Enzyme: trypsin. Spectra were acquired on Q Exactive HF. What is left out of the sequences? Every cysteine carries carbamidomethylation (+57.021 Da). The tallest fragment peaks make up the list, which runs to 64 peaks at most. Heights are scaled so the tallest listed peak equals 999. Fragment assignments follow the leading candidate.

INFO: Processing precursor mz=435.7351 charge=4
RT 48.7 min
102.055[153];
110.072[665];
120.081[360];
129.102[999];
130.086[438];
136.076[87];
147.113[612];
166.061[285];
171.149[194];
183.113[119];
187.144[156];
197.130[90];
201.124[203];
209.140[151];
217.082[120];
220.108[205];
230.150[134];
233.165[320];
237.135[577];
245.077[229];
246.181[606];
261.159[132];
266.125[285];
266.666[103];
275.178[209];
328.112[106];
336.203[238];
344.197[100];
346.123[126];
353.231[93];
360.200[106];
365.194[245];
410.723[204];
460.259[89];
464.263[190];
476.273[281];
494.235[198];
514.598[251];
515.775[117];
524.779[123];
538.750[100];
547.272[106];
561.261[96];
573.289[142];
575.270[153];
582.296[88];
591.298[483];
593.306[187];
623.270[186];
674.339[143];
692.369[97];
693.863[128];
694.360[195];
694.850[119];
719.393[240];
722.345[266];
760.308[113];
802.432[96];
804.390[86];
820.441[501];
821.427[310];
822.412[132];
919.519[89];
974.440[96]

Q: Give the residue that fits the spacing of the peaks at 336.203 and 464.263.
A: The gap comes to 128.060. The residue that fits is glutamine (Q), residue mass 128.059.

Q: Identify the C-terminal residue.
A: Lysine (K).

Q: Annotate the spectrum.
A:
y1 +K	147.113
y2 +V	246.181
y4 +TE	476.273
y5 +D	591.298
y6 +K	719.393
y6++	360.200
y7 +T	820.441
y7++	410.723
y8++ +V	460.259
y9++ +E	524.779
y10++ +D	582.296
y13+++ +HQL	514.598
b3 +VVH	336.203
b4 +Q	464.263
b6 +LD	692.369
y1-H2O	129.102
y1-NH3	130.086
y5-H2O	573.289
y7-H2O	802.432
y9-H2O++	515.775
y12-H2O++	693.863
b7-NH3	804.390
a2	171.149
int(VT-H2O)	183.113
int(VT)	201.124
int(VH-CO)	209.140
int(DT)	217.082
int(TK)	230.150
int(VH)	237.135
int(DE)	245.077
int(HQ)	266.125
int(DTE-H2O)	328.112
int(DTE)	346.123
int(VHQ)	365.194
int(HQLD)	494.235
Imm-E	102.055
Imm-H	110.072
y12-H2O++ iso1	694.360

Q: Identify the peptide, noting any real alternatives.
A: VVHQLDEVTKDTEVK
Posterior probability: 0.99
Alternative assignments: none in contention

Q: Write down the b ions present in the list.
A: b3, b4 and b6.